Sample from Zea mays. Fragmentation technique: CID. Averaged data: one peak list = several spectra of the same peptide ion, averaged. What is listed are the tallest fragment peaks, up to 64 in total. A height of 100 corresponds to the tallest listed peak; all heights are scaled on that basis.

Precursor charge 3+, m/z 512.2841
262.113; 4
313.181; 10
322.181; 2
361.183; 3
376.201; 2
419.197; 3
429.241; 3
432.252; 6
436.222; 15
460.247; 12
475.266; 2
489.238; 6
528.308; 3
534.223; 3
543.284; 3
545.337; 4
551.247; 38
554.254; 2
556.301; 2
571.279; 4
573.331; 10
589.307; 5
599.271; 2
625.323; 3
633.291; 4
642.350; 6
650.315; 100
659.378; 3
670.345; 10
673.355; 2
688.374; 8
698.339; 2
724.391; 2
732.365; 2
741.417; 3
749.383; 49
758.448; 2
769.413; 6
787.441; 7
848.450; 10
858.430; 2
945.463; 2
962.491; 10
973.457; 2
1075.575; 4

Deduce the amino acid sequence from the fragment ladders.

Neutral mass 1533.830 Da (precursor m/z 512.2841, 3+).

In the y series, reading runs from the C-terminus and begins at water plus a proton (19.018):
y2 322.181: +303.163 = a gap (could be F + R, in either order)
y3 436.222: +114.041 = N
y4 551.247: +115.025 = D
y5 650.315: +99.068 = V
y6 749.383: +99.068 = V
y7 848.450: +99.067 = V
y8 962.491: +114.041 = N
y9 1075.575: +113.084 = L/I
Step from the final y ion to the whole peptide (MH+): 459.26 = a gap (residues unknown)

b-ion series, N-terminus onward, starting at 1.007 (a proton):
b? 313.181: +312.174 = a gap (residues unknown)
b? 460.247: +147.066 = F
b? 573.331: +113.084 = L/I

Together the steps give <gap 312.174>FLNVVVDN<gap 303.163>, with each open stretch written as its mass. Any L could be I.

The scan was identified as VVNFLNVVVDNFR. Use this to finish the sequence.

The gap of 312.174 is VVN, calculated 312.180.
The gap of 303.163 is FR, calculated 303.170.
The whole peptide comes to 1533.830 Da, against 1533.830 measured.

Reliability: 99%
Peak annotations: 262.113 int NF, 313.181 b3, 322.181 y2, 361.183 int VNF, 419.197 y3-NH3, 432.252 a4, 436.222 y3, 460.247 b4, 489.238 int NFLN, 534.223 y4-NH3, 545.337 a5, 551.247 y4, 556.301 b5-NH3, 573.331 b5, 633.291 y5-NH3, 650.315 y5, 670.345 b6-NH3, 749.383 y6, 769.413 b7-NH3, 848.450 y7, 945.463 y8-NH3, 962.491 y8, 1075.575 y9